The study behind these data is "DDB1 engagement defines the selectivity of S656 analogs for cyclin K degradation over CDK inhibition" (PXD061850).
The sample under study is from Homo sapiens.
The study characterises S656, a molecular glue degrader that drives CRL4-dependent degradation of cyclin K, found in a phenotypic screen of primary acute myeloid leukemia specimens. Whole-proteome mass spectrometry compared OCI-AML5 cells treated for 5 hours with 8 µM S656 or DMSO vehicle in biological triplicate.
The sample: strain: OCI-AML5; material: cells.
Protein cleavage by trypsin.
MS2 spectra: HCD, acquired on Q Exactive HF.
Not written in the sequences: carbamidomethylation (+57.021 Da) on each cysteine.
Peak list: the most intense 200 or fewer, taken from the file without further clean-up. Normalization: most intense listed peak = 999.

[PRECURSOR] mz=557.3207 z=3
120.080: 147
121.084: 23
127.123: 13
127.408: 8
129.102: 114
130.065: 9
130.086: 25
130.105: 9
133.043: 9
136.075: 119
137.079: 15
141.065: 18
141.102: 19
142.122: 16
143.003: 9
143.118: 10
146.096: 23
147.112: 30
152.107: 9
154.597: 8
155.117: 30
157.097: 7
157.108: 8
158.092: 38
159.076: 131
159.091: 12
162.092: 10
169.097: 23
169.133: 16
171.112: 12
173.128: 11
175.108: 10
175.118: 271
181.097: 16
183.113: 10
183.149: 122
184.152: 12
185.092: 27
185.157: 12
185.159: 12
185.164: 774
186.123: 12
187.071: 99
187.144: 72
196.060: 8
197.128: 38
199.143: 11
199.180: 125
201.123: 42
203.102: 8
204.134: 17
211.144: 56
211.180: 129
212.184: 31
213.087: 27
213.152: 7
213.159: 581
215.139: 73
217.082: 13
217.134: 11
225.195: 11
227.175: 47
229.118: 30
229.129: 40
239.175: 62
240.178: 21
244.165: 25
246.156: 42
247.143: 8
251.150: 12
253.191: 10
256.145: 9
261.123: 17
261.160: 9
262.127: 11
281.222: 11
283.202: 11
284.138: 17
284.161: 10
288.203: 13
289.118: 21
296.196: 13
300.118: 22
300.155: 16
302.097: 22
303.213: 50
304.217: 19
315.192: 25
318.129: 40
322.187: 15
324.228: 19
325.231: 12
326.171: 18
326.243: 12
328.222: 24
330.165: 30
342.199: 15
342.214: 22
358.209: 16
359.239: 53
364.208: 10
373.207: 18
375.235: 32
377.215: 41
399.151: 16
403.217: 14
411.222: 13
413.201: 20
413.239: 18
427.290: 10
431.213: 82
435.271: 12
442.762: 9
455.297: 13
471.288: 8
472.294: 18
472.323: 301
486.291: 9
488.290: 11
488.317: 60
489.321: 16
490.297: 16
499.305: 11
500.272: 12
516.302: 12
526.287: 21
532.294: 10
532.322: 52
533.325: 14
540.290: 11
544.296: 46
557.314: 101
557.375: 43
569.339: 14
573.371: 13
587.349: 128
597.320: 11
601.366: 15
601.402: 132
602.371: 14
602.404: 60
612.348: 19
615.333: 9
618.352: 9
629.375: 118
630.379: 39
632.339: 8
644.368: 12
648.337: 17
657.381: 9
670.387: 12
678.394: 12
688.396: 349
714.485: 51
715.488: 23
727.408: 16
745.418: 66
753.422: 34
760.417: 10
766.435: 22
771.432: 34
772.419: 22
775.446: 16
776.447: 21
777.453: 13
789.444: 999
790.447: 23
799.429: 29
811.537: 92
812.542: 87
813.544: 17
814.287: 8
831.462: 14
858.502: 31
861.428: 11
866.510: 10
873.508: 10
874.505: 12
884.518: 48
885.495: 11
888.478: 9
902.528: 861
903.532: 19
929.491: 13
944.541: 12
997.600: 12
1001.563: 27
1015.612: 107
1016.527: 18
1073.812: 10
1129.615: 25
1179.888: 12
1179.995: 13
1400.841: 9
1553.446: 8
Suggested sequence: KADLILSYHPPIFR (likely)
Precursor neutral mass: 1668.940 Da
Fragment annotation:
175.118,y1
322.187,y2
435.271,y3
532.322,y4
629.375,y5
315.192,y5(2+)
766.435,y6
929.491,y7
1016.527,y8
1129.615,y9
678.394,y11(2+)
771.432,y13(2+)
157.108,y1-H2O
158.092,y1-NH3
612.348,y5-NH3
183.113,b2-NH3
411.222,b4-NH3
557.314,parent(3+)
120.080,imm. F
136.075,imm. Y
121.084,imm. F iso1
137.079,imm. Y iso1
533.325,y4 iso1
630.379,y5 iso1